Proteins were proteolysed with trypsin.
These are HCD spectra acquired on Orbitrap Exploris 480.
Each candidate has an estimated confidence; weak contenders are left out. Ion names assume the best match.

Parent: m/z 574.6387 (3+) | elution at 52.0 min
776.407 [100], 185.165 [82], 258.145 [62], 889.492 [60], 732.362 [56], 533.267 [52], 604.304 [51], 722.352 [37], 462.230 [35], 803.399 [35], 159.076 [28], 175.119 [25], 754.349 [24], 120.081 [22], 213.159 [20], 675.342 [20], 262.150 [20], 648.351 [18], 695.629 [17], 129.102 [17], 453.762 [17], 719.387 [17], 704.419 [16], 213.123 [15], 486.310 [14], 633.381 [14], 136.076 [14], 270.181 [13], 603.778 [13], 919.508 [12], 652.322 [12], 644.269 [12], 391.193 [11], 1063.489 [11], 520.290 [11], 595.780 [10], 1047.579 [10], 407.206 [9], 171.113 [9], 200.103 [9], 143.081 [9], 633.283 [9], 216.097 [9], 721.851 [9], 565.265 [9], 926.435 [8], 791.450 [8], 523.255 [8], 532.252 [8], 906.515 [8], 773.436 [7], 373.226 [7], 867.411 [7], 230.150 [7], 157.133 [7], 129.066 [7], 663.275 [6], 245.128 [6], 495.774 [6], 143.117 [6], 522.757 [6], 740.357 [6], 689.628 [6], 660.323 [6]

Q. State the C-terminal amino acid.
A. R (arginine).

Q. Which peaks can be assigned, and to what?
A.
| m/z | ion |
|---|---|
| 175.119 | y1 +R |
| 262.150 | y2 +S |
| 391.193 | y3 +E |
| 462.230 | y4 +A |
| 533.267 | y5 +A |
| 604.304 | y6 +A |
| 675.342 | y7 +A |
| 732.362 | y8 +G |
| 803.399 | y9 +A |
| 373.226 | b3 +KLM |
| 486.310 | b4 +I |
| 633.381 | b5 +F |
| 704.419 | b6 +A |
| 791.450 | b7 +S |
| 919.508 | b8 +Q |
| 495.774 | b9^2 +A |
| 773.436 | b7-18 |
| 200.103 | int(AGA) |
| 120.081 | imm F |

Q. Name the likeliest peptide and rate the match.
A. KLMIFASQAGAAAAESR [near certain]
Probably mixed in: TGVLGAQLMTR, charge 2, m/z 573.82; its peaks: b2 159.076, b3 258.145, y3 407.206, y4 520.290, y5 648.351, y6 719.387, y7 776.407, y8 889.492